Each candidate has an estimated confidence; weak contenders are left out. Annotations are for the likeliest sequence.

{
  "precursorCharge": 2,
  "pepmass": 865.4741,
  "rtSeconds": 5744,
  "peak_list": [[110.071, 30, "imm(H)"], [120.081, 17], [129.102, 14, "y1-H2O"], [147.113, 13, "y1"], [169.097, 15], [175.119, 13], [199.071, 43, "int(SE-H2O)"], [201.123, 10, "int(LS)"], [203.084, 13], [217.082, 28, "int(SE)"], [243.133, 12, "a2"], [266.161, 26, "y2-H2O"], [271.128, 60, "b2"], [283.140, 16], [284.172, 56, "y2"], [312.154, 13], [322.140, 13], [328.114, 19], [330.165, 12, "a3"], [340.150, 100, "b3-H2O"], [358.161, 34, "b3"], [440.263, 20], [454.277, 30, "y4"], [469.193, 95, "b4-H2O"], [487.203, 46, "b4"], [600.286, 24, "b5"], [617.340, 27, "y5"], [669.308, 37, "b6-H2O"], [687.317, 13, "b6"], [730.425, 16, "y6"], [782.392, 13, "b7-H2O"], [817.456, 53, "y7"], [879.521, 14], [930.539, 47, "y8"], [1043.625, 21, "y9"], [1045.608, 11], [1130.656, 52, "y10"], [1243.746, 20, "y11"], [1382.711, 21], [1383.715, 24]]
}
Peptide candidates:
- [Formyl]-ELSELSLLSLYGIHK 90%
Modifications: formylation on the N-terminus
Elemental formula: C79H128N18O25
Precursor error: +2.2 ppm
Matched intensity: 82%
Bonds covered: 12 of 14
Protein: Prostatic acid phosphatase (ACP3, P15309)
Neutral mass: 1728.934 Da
Residues the ladder does not order: E1-L2, G12-I13

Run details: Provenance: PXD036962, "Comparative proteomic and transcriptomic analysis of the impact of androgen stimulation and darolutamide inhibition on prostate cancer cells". Organism(s): Homo sapiens. Experimental condition: strain: VCaP; material: prostate cancer cell line. Protease used: trypsin. The measurements used Q Exactive Plus as the mass spectrometer and HCD for fragmentation.